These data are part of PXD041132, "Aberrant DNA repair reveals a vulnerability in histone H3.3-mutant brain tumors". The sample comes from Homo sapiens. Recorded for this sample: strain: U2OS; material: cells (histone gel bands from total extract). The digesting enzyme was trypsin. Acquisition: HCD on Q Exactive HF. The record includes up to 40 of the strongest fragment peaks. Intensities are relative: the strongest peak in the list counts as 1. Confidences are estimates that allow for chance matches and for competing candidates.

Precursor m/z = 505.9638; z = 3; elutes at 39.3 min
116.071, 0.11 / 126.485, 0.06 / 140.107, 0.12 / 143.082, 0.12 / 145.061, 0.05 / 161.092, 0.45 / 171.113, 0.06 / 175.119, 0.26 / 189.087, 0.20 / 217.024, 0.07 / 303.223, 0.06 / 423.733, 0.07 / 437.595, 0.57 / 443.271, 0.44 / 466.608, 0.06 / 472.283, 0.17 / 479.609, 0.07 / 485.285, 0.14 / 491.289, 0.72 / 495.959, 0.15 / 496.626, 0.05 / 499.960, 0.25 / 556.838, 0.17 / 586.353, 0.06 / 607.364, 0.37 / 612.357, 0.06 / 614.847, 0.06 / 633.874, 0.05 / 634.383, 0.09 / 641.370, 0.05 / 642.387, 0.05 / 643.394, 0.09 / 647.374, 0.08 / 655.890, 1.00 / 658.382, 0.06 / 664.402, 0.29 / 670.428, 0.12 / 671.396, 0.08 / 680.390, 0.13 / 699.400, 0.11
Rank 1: TSPTFRRPK[Propionyl]TLR
Conf.: long shot, 35%
Other candidates: another sequence or form (likely, 65%)
Neutral mass: 1514.870 Da
Fragment annotation: 655.890 [y10-NH3(2+)] | 161.092 [a2] | 443.271 [y10(3+)] | 607.364 [y9-NH3(2+)] | 664.402 [y10(2+)] | 175.119 [y1] | 499.960 [parent-H2O(3+)] | 189.087 [b2] | 556.838 [y8-NH3(2+)] | 472.283 [y11(3+)] | 670.428 [y5] | 699.400 [y11-NH3(2+)] | 423.733 [b7(2+)] | 658.382 [internal PTFRR] | 614.847 [b10(2+)]